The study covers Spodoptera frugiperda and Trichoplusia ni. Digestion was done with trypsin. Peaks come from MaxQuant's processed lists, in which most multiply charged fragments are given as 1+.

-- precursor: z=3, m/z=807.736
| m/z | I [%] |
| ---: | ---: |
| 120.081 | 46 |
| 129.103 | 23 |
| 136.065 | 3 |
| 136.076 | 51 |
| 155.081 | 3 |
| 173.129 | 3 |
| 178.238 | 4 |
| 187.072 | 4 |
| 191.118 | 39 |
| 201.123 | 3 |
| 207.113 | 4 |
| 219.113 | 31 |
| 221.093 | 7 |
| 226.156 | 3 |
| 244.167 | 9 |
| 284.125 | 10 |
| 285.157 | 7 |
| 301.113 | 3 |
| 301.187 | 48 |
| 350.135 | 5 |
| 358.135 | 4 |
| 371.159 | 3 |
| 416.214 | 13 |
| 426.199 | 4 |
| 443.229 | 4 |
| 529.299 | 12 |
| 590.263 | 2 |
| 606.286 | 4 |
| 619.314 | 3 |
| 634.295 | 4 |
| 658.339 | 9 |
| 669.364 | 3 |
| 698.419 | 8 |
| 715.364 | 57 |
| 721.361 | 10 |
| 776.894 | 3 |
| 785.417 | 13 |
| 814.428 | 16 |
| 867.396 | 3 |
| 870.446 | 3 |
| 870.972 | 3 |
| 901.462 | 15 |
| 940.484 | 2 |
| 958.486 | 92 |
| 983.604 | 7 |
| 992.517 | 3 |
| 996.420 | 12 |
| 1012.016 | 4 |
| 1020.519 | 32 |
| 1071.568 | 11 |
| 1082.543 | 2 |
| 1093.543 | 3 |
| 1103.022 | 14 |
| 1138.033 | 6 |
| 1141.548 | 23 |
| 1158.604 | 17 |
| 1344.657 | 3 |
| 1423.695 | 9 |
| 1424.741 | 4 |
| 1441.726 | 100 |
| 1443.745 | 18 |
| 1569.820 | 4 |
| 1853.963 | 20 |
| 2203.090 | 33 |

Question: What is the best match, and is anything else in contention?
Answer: FAYGENGLKPGESLGSVGELDGPK (0.99)

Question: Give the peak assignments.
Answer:
120.081  Imm-F
129.103  y1-H2O
136.076  Imm-Y
155.081  int PG
173.129  int SL-CO
187.072  int GE
191.118  a2
201.123  int SL
219.113  b2
221.093  int YG
226.156  y2-H2O
244.167  y2
284.125  int PGE
285.157  int NGL
301.113  int GEN
301.187  y3
350.135  int YGE
358.135  int GENG
371.159  int PGES
416.214  y4
529.299  y5
658.339  y6
715.364  y7
721.361  y15++
776.894  y16-NH3++
785.417  y16++
814.428  y8
901.462  y9
940.484  y10-H2O
958.486  y10
1012.016  y21-NH3++
1020.519  y21++
1071.568  y11
1093.543  y22-NH3++
1138.033  b23++
1158.604  y12
1344.657  y14
1423.695  y15-H2O
1441.726  y15
1569.820  y16
1853.963  y19
2203.090  y22

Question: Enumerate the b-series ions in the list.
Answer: b2 and b23.

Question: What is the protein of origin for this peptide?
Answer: peptidylprolyl isomerase (LOC113494717, A0A7E5VKY5, Trichoplusia ni), residues 140 to 163.

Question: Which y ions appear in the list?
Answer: y2, y3, y4, y5, y6, y7, y8, y9, y10, y11, y12, y14, y15, y16, y19, y21 and y22.